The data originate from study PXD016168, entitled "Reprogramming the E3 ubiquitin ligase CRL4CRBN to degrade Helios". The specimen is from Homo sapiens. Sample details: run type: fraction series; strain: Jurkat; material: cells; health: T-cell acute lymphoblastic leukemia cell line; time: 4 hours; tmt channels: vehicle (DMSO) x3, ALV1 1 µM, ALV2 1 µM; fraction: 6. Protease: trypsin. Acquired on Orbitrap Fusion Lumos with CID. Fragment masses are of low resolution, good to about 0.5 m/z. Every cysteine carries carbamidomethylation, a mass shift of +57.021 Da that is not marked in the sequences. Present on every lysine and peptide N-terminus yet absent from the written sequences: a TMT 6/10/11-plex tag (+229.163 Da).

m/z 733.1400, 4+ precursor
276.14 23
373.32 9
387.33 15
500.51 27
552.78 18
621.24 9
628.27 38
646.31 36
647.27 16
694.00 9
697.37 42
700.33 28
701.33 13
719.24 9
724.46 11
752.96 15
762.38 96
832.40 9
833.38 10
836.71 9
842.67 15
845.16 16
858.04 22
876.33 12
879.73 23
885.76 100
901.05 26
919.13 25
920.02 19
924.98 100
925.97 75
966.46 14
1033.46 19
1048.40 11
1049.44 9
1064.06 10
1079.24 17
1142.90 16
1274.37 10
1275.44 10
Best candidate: EGKPEIEGKPESEGEPGSETR
Confidence in the match: very strong
Next best: nothing close
Monoisotopic mass: 2928.5285 Da | Matched intensity: 54% | From protein: Transcription elongation factor A protein-like 4 (TCEAL4, Q96EI5) | Location: 91-111 | Measured neutral mass: 2928.531 Da
Peak assignments:
276.14 23 y2
373.32 9 ?
387.33 15 b3++ or y3-H2O
500.51 27 b5++
552.78 18 ?
621.24 9 b7++
628.27 38 b11+++ or y6-H2O
646.31 36 y6
647.27 16 y6 iso1
694.00 9 ?
697.37 42 ?
700.33 28 b13+++
701.33 13 ?
719.24 9 b14+++
724.46 11 ?
752.96 15 ?
762.38 96 b15+++
832.40 9 y8
833.38 10 ?
836.71 9 ?
842.67 15 b18+++ or a4
845.16 16 y14++
858.04 22 y20+++
876.33 12 ?
879.73 23 ?
885.76 100 b19+++
901.05 26 ?
919.13 25 ?
920.02 19 ?
924.98 100 ?
925.97 75 ?
966.46 14 y16++
1033.46 19 ?
1048.40 11 y10
1049.44 9 y10 iso1
1064.06 10 ?
1079.24 17 y18++
1142.90 16 b15++
1274.37 10 y12
1275.44 10 ?